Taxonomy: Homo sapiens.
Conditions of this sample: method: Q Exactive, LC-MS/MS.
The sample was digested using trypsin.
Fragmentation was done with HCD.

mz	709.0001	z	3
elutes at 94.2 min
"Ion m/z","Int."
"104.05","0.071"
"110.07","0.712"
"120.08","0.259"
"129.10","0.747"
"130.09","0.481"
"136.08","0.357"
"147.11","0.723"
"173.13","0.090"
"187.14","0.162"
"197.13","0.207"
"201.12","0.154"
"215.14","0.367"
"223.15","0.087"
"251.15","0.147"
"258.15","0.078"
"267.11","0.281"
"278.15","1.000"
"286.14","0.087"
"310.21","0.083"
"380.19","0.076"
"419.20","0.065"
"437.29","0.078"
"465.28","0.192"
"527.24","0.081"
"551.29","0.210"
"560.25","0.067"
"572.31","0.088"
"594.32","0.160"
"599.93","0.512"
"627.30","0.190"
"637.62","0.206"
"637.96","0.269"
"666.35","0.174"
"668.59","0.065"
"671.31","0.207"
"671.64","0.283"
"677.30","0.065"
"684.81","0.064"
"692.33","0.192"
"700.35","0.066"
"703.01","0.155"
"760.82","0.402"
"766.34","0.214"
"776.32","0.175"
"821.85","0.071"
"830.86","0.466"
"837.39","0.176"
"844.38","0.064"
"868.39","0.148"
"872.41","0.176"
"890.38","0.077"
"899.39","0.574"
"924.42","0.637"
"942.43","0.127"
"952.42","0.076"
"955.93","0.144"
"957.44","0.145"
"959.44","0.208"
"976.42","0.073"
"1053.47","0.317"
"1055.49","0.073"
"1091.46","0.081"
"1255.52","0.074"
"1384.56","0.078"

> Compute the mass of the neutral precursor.
2123.978 Da, the result of (m/z minus 1.00728) times 3.

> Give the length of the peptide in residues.
Residues: 18.

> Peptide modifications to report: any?
No modifications to list.

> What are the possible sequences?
{"ITIHEYDSITDSSRNDMK": 0.99}

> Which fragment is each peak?
imm M 104.05, imm H 110.07, y1-18 129.10, y1-17 130.09, imm Y 136.08, y1 147.11, int(SI-28) 173.13, a2 187.14, b2-18 197.13, int(SI) 201.12, b2 215.14, int(IH-28) 223.15, int(IH) 251.15, int(HE) 267.11, y2 278.15, b3-18 310.21, int(IHE) 380.19, y7(2+) 419.20, a4 437.29, b4 465.28, y9(2+) 527.24, b5 594.32, y15(3+) 599.93, y11(2+) 627.30, y16(3+) 637.62, y16(3+) iso1 637.96, y17(3+) 671.31, y17(3+) iso1 671.64, y12(2+) 684.81, p-18(3+) 703.01, y13(2+) 766.34, y14-18(2+) 821.85, y14(2+) 830.86, y7 837.39, b7 872.41, y15-18(2+) 890.38, y15(2+) 899.39, b16(2+) 924.42, y8 952.42, y16(2+) 955.93, b8 959.44, y9 1053.47